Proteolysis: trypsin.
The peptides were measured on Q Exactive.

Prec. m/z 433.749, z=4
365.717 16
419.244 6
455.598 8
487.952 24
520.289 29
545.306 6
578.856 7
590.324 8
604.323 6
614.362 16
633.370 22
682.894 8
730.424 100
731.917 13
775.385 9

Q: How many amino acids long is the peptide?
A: 16 residues.

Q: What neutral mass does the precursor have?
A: M = (m/z − 1.00728) × 4 = 1730.967 Da.

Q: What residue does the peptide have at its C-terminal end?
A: R, arginine.

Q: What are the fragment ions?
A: y3 (419.24), y4 (520.29), y5 (633.37), y6 (730.42), y6^2 (365.72), y10^2 (578.86), y11^2 (614.36), y12^2 (682.89), y12^3 (455.60), y13^3 (487.95), int PHALGQ (604.32)

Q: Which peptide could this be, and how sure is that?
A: VGNPHALGQKPLTFPR, 0.99